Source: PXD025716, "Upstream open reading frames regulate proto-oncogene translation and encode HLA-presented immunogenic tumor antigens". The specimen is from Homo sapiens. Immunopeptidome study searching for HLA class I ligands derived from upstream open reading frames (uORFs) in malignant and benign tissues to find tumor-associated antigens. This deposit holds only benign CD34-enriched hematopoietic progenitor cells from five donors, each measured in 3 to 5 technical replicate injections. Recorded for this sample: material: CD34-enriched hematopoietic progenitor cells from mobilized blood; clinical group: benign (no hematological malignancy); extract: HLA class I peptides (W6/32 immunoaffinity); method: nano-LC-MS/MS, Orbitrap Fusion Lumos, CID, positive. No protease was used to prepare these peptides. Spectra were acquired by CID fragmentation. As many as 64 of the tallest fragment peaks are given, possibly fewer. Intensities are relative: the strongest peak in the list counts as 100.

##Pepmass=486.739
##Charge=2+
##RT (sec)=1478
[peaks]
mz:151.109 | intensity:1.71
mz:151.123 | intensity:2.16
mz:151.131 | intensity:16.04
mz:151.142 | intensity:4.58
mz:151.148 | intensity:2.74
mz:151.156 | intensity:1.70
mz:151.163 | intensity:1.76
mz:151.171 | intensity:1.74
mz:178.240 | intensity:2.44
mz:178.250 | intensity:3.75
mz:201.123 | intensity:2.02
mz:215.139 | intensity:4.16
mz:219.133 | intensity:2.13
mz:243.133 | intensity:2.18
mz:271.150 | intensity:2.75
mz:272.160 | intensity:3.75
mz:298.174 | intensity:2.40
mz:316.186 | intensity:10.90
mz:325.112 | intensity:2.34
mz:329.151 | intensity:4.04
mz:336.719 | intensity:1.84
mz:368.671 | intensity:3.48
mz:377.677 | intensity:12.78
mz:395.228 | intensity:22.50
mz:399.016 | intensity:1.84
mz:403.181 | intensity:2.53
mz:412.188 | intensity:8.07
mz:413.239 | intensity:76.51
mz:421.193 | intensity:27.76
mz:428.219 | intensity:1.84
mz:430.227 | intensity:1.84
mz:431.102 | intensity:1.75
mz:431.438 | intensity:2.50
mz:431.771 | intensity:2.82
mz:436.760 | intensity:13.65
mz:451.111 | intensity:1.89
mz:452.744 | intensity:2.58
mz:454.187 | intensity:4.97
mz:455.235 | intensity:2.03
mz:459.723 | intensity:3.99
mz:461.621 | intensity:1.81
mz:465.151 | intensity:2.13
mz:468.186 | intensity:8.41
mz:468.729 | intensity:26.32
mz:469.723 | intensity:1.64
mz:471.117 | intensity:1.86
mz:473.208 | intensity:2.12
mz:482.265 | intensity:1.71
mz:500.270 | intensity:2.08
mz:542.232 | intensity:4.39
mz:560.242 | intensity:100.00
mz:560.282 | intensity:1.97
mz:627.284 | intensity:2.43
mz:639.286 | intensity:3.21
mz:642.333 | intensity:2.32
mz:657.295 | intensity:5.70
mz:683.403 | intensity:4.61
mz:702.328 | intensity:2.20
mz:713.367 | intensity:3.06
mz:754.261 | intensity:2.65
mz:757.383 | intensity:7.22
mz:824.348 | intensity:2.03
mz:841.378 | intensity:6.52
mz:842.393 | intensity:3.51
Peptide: NRDSSPPSL (0.99)
Modifications: none; Theoretical neutral mass: 971.4672 Da; Bonds covered: 6 of 8; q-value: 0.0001; Protein: Protein FAM234B (FAM234B, A2RU67); Protein's organism: Homo sapiens; Measured neutral mass: 971.463 Da; Residues whose order the peaks leave open: N1-R2, D3-S4
Peaks accounted for:
| m/z | ion |
|---|---|
| 219.13 | y(2) |
| 316.19 | y(3) |
| 413.24 | y(4) |
| 500.27 | y(5) |
| 702.33 | y(7) |
| 271.15 | b(2) |
| 473.21 | b(4) |
| 560.24 | b(5) |
| 657.30 | b(6) |
| 329.15 | b(6)^2+ |
| 377.68 | b(7)^2+ |
| 841.38 | b(8) |
| 421.19 | b(8)^2+ |
| 201.12 | y(2)-18 |
| 298.17 | y(3)-18 |
| 395.23 | y(4)-18 |
| 542.23 | b(5)-18 |
| 639.29 | b(6)-18 |
| 368.67 | b(7)-18^2+ |
| 824.35 | b(8)-17 |
| 412.19 | b(8)-18^2+ |